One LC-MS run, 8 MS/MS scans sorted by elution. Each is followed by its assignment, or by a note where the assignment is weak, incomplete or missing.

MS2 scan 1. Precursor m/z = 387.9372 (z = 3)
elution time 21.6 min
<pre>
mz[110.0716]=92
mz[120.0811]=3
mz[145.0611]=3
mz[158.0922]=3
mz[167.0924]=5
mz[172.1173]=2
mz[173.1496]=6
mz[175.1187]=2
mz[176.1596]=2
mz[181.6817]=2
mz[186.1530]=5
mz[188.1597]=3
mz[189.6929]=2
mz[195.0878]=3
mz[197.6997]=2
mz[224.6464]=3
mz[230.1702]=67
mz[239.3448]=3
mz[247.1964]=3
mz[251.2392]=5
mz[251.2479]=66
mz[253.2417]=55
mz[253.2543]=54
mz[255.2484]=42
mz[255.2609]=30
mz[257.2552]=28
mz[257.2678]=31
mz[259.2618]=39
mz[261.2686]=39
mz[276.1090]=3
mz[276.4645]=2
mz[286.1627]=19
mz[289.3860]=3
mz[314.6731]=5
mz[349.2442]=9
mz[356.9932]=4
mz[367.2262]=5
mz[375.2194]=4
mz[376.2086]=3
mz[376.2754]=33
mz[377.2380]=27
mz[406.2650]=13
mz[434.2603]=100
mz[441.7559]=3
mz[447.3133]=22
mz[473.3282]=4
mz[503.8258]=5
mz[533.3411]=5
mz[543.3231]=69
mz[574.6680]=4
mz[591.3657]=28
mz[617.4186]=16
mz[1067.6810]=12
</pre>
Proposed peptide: none found

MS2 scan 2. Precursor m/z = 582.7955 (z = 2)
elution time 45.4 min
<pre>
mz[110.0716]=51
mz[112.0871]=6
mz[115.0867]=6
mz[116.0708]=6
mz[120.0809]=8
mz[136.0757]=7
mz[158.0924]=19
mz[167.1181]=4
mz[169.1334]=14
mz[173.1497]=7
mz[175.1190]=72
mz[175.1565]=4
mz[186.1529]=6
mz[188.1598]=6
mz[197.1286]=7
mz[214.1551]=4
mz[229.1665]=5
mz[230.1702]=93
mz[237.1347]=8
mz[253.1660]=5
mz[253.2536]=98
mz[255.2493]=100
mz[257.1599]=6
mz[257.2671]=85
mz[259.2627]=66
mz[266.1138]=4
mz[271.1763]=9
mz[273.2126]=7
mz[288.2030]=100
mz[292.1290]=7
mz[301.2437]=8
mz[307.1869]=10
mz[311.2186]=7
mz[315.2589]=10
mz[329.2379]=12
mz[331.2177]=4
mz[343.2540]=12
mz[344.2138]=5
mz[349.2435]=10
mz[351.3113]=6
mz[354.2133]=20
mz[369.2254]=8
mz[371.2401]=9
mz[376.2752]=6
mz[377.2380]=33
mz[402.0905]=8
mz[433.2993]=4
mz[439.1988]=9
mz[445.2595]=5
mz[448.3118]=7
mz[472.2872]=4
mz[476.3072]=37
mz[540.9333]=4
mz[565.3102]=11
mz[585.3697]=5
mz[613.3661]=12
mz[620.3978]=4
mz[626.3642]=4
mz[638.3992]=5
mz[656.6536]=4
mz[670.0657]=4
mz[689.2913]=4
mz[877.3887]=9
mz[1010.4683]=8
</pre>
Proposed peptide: [+229.1629]-FVHC[+45.9877]DIR
Posterior probability: 0.90
Assignments:
<pre>
mz[110.0716]=51 <immonium H>
mz[112.0871]=6 <immonium R-NH3>
mz[115.0867]=6 <none>
mz[116.0708]=6 <none>
mz[120.0809]=8 <immonium F>
mz[136.0757]=7 <none>
mz[158.0924]=19 <y1-NH3>
mz[167.1181]=4 <none>
mz[169.1334]=14 <none>
mz[173.1497]=7 <none>
mz[175.1190]=72 <y1>
mz[175.1565]=4 <none>
mz[186.1529]=6 <none>
mz[188.1598]=6 <none>
mz[197.1286]=7 <none>
mz[214.1551]=4 <none>
mz[229.1665]=5 <none>
mz[230.1702]=93 <cleaved tag>
mz[237.1347]=8 <none>
mz[253.1660]=5 <none>
mz[253.2536]=98 <none>
mz[255.2493]=100 <none>
mz[257.1599]=6 <none>
mz[257.2671]=85 <none>
mz[259.2627]=66 <none>
mz[266.1138]=4 <none>
mz[271.1763]=9 <y2-NH3>
mz[273.2126]=7 <none>
mz[288.2030]=100 <y2>
mz[292.1290]=7 <none>
mz[301.2437]=8 <none>
mz[307.1869]=10 <none>
mz[311.2186]=7 <none>
mz[315.2589]=10 <none>
mz[329.2379]=12 <none>
mz[331.2177]=4 <none>
mz[343.2540]=12 <none>
mz[344.2138]=5 <none>
mz[349.2435]=10 <a1>
mz[351.3113]=6 <none>
mz[354.2133]=20 <none>
mz[369.2254]=8 <none>
mz[371.2401]=9 <none>
mz[376.2752]=6 <none>
mz[377.2380]=33 <b1>
mz[402.0905]=8 <internal-HC[+45.9877]D>
mz[433.2993]=4 <none>
mz[439.1988]=9 <b5++>
mz[445.2595]=5 <none>
mz[448.3118]=7 <a2>
mz[472.2872]=4 <none>
mz[476.3072]=37 <b2>
mz[540.9333]=4 <none>
mz[565.3102]=11 <none>
mz[585.3697]=5 <a3>
mz[613.3661]=12 <b3>
mz[620.3978]=4 <none>
mz[626.3642]=4 <none>
mz[638.3992]=5 <none>
mz[656.6536]=4 <none>
mz[670.0657]=4 <none>
mz[689.2913]=4 <y5>
mz[877.3887]=9 <b5>
mz[1010.4683]=8 <none>
</pre>

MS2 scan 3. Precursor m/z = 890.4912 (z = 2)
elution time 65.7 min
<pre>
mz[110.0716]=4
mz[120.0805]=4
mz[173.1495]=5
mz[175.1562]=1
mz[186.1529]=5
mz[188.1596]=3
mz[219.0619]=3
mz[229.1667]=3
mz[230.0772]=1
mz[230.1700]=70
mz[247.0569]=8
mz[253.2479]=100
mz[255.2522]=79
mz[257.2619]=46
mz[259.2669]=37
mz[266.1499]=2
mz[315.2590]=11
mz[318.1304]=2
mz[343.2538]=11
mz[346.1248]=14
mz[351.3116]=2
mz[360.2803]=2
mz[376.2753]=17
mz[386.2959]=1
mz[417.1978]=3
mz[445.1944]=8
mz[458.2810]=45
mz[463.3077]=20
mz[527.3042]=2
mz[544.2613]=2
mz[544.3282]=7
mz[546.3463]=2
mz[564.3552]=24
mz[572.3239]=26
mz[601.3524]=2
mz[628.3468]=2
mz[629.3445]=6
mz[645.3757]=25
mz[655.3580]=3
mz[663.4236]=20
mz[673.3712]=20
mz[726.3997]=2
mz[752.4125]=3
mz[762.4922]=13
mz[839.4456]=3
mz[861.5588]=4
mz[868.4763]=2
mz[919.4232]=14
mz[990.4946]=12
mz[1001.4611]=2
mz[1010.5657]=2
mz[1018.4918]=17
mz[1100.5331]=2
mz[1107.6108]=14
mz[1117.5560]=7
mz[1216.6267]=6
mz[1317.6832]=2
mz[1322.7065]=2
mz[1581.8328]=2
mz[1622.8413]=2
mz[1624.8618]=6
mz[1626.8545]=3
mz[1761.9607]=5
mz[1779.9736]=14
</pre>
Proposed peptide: [+229.1629]-LDNTPC[+45.9877]VVVTSK[+229.1629]
Posterior probability: 0.90
Assignments:
<pre>
mz[110.0716]=4 <none>
mz[120.0805]=4 <none>
mz[173.1495]=5 <none>
mz[175.1562]=1 <none>
mz[186.1529]=5 <none>
mz[188.1596]=3 <none>
mz[219.0619]=3 <none>
mz[229.1667]=3 <none>
mz[230.0772]=1 <none>
mz[230.1700]=70 <cleaved tag>
mz[247.0569]=8 <none>
mz[253.2479]=100 <none>
mz[255.2522]=79 <none>
mz[257.2619]=46 <none>
mz[259.2669]=37 <none>
mz[266.1499]=2 <none>
mz[315.2590]=11 <a1>
mz[318.1304]=2 <none>
mz[343.2538]=11 <b1>
mz[346.1248]=14 <internal-PC[+45.9877]V>
mz[351.3116]=2 <none>
mz[360.2803]=2 <none>
mz[376.2753]=17 <y1>
mz[386.2959]=1 <none>
mz[417.1978]=3 <none>
mz[445.1944]=8 <internal-PC[+45.9877]VV>
mz[458.2810]=45 <b2>
mz[463.3077]=20 <y2>
mz[527.3042]=2 <none>
mz[544.2613]=2 <internal-PC[+45.9877]VVV>
mz[544.3282]=7 <a3>
mz[546.3463]=2 <y3-H2O>
mz[564.3552]=24 <y3>
mz[572.3239]=26 <b3>
mz[601.3524]=2 <none>
mz[628.3468]=2 <none>
mz[629.3445]=6 <none>
mz[645.3757]=25 <a4>
mz[655.3580]=3 <b4-H2O>
mz[663.4236]=20 <y4>
mz[673.3712]=20 <b4>
mz[726.3997]=2 <none>
mz[752.4125]=3 <b5-H2O>
mz[762.4922]=13 <y5>
mz[839.4456]=3 <none>
mz[861.5588]=4 <y6>
mz[868.4763]=2 <none>
mz[919.4232]=14 <b6>
mz[990.4946]=12 <a7>
mz[1001.4611]=2 <b7-NH3>
mz[1010.5657]=2 <y7>
mz[1018.4918]=17 <b7>
mz[1100.5331]=2 <b8-NH3>
mz[1107.6108]=14 <y8>
mz[1117.5560]=7 <b8>
mz[1216.6267]=6 <b9>
mz[1317.6832]=2 <b10>
mz[1322.7065]=2 <y10>
mz[1581.8328]=2 <none>
mz[1622.8413]=2 <none>
mz[1624.8618]=6 <none>
mz[1626.8545]=3 <none>
mz[1761.9607]=5 <none>
mz[1779.9736]=14 <parent>
</pre>

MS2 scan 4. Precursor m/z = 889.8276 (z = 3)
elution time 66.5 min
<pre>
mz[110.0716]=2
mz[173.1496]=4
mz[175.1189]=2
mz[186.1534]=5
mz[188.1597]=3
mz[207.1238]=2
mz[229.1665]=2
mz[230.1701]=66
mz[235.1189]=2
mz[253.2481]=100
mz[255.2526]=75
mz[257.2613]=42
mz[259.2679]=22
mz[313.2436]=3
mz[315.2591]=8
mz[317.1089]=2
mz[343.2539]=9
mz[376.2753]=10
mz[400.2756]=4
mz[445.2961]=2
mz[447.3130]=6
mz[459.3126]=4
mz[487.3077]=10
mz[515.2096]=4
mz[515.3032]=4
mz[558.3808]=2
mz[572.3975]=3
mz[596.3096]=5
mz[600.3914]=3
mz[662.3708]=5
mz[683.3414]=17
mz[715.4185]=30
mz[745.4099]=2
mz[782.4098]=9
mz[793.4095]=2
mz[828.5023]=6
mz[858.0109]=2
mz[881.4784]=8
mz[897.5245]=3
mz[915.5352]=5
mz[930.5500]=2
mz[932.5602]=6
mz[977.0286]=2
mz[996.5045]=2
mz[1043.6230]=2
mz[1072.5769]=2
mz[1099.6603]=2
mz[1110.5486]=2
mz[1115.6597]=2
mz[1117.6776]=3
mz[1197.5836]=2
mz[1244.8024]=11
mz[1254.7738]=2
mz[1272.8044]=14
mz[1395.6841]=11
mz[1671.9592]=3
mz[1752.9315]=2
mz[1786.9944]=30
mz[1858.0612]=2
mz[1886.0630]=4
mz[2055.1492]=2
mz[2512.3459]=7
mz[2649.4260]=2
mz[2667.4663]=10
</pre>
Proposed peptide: [+229.1629]-LGSLDLSK[+229.1629]PTSNDVVSC[+45.9877]AK[+229.1629]
Posterior probability: 0.90
Assignments:
<pre>
mz[110.0716]=2 <none>
mz[173.1496]=4 <none>
mz[175.1189]=2 <none>
mz[186.1534]=5 <none>
mz[188.1597]=3 <none>
mz[207.1238]=2 <none>
mz[229.1665]=2 <none>
mz[230.1701]=66 <cleaved tag>
mz[235.1189]=2 <none>
mz[253.2481]=100 <none>
mz[255.2526]=75 <none>
mz[257.2613]=42 <none>
mz[259.2679]=22 <none>
mz[313.2436]=3 <none>
mz[315.2591]=8 <a1>
mz[317.1089]=2 <internal-SND>
mz[343.2539]=9 <b1>
mz[376.2753]=10 <y1>
mz[400.2756]=4 <b2>
mz[445.2961]=2 <none>
mz[447.3130]=6 <y2>
mz[459.3126]=4 <a3>
mz[487.3077]=10 <b3>
mz[515.2096]=4 <internal-PTSND>
mz[515.3032]=4 <none>
mz[558.3808]=2 <internal-LSK[+229.1629]>
mz[572.3975]=3 <a4>
mz[596.3096]=5 <y3>
mz[600.3914]=3 <b4>
mz[662.3708]=5 <none>
mz[683.3414]=17 <y4>
mz[715.4185]=30 <b5>
mz[745.4099]=2 <none>
mz[782.4098]=9 <y5>
mz[793.4095]=2 <none>
mz[828.5023]=6 <b6>
mz[858.0109]=2 <none>
mz[881.4784]=8 <y6>
mz[897.5245]=3 <b7-H2O>
mz[915.5352]=5 <b7>
mz[930.5500]=2 <none>
mz[932.5602]=6 <none>
mz[977.0286]=2 <y14++>
mz[996.5045]=2 <y7>
mz[1043.6230]=2 <none>
mz[1072.5769]=2 <none>
mz[1099.6603]=2 <none>
mz[1110.5486]=2 <y8>
mz[1115.6597]=2 <none>
mz[1117.6776]=3 <none>
mz[1197.5836]=2 <y9>
mz[1244.8024]=11 <none>
mz[1254.7738]=2 <b8-H2O>
mz[1272.8044]=14 <none>
mz[1395.6841]=11 <y11>
mz[1671.9592]=3 <b12>
mz[1752.9315]=2 <y12>
mz[1786.9944]=30 <b13>
mz[1858.0612]=2 <a14>
mz[1886.0630]=4 <b14>
mz[2055.1492]=2 <b16-NH3>
mz[2512.3459]=7 <none>
mz[2649.4260]=2 <none>
mz[2667.4663]=10 <parent>
</pre>

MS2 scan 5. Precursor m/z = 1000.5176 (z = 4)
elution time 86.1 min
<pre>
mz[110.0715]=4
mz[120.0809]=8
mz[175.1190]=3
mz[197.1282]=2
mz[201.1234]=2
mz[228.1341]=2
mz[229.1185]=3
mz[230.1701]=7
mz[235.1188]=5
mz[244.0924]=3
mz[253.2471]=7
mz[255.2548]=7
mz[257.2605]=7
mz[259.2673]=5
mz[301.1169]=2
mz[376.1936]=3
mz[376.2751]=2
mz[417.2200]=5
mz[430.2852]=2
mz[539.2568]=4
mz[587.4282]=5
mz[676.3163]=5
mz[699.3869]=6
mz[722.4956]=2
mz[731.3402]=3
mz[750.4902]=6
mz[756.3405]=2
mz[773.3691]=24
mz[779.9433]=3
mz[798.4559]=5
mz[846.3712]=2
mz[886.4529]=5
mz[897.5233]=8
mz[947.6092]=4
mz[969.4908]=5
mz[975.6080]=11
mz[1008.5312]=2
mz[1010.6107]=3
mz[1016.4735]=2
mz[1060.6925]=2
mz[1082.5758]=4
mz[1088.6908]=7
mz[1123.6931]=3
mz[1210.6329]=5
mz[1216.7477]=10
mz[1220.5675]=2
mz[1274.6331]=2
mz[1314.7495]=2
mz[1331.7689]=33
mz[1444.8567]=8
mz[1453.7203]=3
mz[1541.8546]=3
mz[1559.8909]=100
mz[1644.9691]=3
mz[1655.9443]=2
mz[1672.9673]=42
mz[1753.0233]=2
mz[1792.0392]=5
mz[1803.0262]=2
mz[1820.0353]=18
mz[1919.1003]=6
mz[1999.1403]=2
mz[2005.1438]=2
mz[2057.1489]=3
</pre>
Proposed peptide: unidentified

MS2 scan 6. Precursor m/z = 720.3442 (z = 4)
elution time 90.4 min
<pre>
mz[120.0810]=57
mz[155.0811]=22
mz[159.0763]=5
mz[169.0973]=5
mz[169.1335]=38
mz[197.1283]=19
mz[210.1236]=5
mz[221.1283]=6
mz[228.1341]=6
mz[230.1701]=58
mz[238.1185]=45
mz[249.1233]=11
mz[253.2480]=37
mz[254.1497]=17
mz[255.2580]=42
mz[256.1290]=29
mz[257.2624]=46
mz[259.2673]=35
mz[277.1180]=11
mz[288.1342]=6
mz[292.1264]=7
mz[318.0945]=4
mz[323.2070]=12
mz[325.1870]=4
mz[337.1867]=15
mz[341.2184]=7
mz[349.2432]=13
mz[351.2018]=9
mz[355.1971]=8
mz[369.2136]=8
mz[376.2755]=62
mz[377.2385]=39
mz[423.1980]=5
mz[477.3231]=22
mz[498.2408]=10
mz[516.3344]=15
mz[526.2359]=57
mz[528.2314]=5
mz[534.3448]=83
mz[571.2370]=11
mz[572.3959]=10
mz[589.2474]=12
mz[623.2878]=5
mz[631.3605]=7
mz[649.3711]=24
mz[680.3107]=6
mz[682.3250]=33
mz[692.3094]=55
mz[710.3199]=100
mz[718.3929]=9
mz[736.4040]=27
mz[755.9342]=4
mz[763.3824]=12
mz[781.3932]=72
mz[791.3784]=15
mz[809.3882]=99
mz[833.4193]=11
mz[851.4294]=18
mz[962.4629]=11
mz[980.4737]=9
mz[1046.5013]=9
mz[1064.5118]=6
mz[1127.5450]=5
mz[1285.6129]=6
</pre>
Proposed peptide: [+229.1629]-FC[+45.9877]PSVPGTLC[+45.9877]APVGTFEDSDGTK[+229.1629]
Posterior probability: 0.90
Assignments:
<pre>
mz[120.0810]=57 <immonium F>
mz[155.0811]=22 <internal-PG>
mz[159.0763]=5 <internal-GT>
mz[169.0973]=5 <internal-AP>
mz[169.1335]=38 <internal-VP-CO>
mz[197.1283]=19 <internal-VP>
mz[210.1236]=5 <none>
mz[221.1283]=6 <internal-TF-CO>
mz[228.1341]=6 <none>
mz[230.1701]=58 <cleaved tag>
mz[238.1185]=45 <internal-PGT-H2O>
mz[249.1233]=11 <internal-TF>
mz[253.2480]=37 <none>
mz[254.1497]=17 <internal-VPG>
mz[255.2580]=42 <none>
mz[256.1290]=29 <internal-PGT>
mz[257.2624]=46 <none>
mz[259.2673]=35 <none>
mz[277.1180]=11 <internal-FE>
mz[288.1342]=6 <none>
mz[292.1264]=7 <none>
mz[318.0945]=4 <internal-C[+45.9877]AP>
mz[323.2070]=12 <none>
mz[325.1870]=4 <y4++>
mz[337.1867]=15 <none>
mz[341.2184]=7 <none>
mz[349.2432]=13 <a1>
mz[351.2018]=9 <none>
mz[355.1971]=8 <internal-VPGT>
mz[369.2136]=8 <internal-PGTL>
mz[376.2755]=62 <y1>
mz[377.2385]=39 <b1>
mz[423.1980]=5 <none>
mz[477.3231]=22 <y2>
mz[498.2408]=10 <a2>
mz[516.3344]=15 <y3-H2O>
mz[526.2359]=57 <b2>
mz[528.2314]=5 <none>
mz[534.3448]=83 <y3>
mz[571.2370]=11 <none>
mz[572.3959]=10 <none>
mz[589.2474]=12 <internal-PGTLC[+45.9877]A>
mz[623.2878]=5 <b3>
mz[631.3605]=7 <y4-H2O>
mz[649.3711]=24 <y4>
mz[680.3107]=6 <none>
mz[682.3250]=33 <a4>
mz[692.3094]=55 <b4-H2O>
mz[710.3199]=100 <b4>
mz[718.3929]=9 <y5-H2O>
mz[736.4040]=27 <y5>
mz[755.9342]=4 <none>
mz[763.3824]=12 <none>
mz[781.3932]=72 <a5>
mz[791.3784]=15 <b5-H2O>
mz[809.3882]=99 <b5>
mz[833.4193]=11 <y6-H2O>
mz[851.4294]=18 <y6>
mz[962.4629]=11 <y7-H2O>
mz[980.4737]=9 <y7>
mz[1046.5013]=9 <b8-H2O>
mz[1064.5118]=6 <b8>
mz[1127.5450]=5 <y8>
mz[1285.6129]=6 <y10>
</pre>

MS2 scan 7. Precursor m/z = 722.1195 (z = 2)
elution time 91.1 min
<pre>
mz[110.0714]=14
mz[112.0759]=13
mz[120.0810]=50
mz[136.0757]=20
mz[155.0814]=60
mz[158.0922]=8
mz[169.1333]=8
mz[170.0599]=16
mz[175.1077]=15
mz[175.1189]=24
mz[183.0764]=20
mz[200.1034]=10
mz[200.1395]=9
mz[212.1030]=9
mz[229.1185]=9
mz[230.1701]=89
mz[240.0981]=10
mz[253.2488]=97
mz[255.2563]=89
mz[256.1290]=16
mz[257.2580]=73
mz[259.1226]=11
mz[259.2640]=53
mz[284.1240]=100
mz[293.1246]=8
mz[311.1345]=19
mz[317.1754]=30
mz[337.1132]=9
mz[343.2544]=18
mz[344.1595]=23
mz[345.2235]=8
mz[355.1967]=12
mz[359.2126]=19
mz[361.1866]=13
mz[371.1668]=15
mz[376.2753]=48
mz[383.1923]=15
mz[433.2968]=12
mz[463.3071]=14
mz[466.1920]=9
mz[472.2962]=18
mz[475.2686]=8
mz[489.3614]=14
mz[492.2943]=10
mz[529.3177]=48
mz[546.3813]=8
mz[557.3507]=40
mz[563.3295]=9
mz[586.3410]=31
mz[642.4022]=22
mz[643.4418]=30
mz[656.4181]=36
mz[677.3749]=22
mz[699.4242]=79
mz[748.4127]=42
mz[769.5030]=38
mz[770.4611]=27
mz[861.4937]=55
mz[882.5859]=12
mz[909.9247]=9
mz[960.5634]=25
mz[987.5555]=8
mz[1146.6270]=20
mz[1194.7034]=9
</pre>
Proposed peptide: unassigned

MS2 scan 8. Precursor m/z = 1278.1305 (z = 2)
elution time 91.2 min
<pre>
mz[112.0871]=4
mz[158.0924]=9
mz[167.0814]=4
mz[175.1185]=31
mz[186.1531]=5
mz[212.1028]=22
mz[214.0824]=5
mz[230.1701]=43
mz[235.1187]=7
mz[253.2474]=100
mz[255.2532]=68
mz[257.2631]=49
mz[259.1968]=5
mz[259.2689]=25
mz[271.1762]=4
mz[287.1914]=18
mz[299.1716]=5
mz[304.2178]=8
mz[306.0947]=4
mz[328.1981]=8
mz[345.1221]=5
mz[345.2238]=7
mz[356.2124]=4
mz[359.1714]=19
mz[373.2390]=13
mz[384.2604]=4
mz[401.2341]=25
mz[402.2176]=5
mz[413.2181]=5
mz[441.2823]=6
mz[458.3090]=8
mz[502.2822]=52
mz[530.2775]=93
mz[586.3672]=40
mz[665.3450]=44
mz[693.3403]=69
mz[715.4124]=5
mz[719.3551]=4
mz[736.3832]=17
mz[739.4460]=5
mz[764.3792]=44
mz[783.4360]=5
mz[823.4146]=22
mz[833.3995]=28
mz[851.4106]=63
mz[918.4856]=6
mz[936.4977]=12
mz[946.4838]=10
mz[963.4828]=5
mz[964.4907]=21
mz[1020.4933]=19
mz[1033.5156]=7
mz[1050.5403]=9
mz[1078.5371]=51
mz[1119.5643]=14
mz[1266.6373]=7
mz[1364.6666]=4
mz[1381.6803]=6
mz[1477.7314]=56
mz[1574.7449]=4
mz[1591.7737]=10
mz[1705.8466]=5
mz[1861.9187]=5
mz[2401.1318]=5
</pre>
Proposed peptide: [+229.1629]-GNEYASLNPNFVGC[+45.9877]VEGALGIR
Posterior probability: 0.90
Assignments:
<pre>
mz[112.0871]=4 <immonium R-NH3>
mz[158.0924]=9 <y1-NH3>
mz[167.0814]=4 <none>
mz[175.1185]=31 <y1>
mz[186.1531]=5 <none>
mz[212.1028]=22 <internal-NP>
mz[214.0824]=5 <none>
mz[230.1701]=43 <cleaved tag>
mz[235.1187]=7 <none>
mz[253.2474]=100 <none>
mz[255.2532]=68 <none>
mz[257.2631]=49 <none>
mz[259.1968]=5 <a1>
mz[259.2689]=25 <none>
mz[271.1762]=4 <y2-NH3>
mz[287.1914]=18 <b1>
mz[299.1716]=5 <internal-GALG>
mz[304.2178]=8 <none>
mz[306.0947]=4 <internal-VGC[+45.9877]>
mz[328.1981]=8 <y3-NH3>
mz[345.1221]=5 <none>
mz[345.2238]=7 <y3>
mz[356.2124]=4 <none>
mz[359.1714]=19 <internal-PNF>
mz[373.2390]=13 <a2>
mz[384.2604]=4 <none>
mz[401.2341]=25 <b2>
mz[402.2176]=5 <none>
mz[413.2181]=5 <none>
mz[441.2823]=6 <y4-NH3>
mz[458.3090]=8 <y4>
mz[502.2822]=52 <a3>
mz[530.2775]=93 <b3>
mz[586.3672]=40 <y6>
mz[665.3450]=44 <a4>
mz[693.3403]=69 <b4>
mz[715.4124]=5 <y7>
mz[719.3551]=4 <none>
mz[736.3832]=17 <a5>
mz[739.4460]=5 <none>
mz[764.3792]=44 <b5>
mz[783.4360]=5 <none>
mz[823.4146]=22 <a6>
mz[833.3995]=28 <b6-H2O>
mz[851.4106]=63 <b6>
mz[918.4856]=6 <none>
mz[936.4977]=12 <a7>
mz[946.4838]=10 <b7-H2O>
mz[963.4828]=5 <y9>
mz[964.4907]=21 <b7>
mz[1020.4933]=19 <y10>
mz[1033.5156]=7 <none>
mz[1050.5403]=9 <a8>
mz[1078.5371]=51 <b8>
mz[1119.5643]=14 <y11>
mz[1266.6373]=7 <y12>
mz[1364.6666]=4 <none>
mz[1381.6803]=6 <none>
mz[1477.7314]=56 <y14>
mz[1574.7449]=4 <y15-NH3>
mz[1591.7737]=10 <y15>
mz[1705.8466]=5 <none>
mz[1861.9187]=5 <none>
mz[2401.1318]=5 <none>
</pre>

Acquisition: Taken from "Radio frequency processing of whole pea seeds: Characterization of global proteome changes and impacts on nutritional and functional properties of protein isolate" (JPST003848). The material is from Lathyrus oleraceus subsp. oleraceus. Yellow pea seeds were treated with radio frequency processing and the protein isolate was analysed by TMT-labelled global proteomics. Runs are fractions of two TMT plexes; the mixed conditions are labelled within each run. Sample details: material: seed protein isolate. For digestion, trypsin was used. Data acquired on Q Exactive.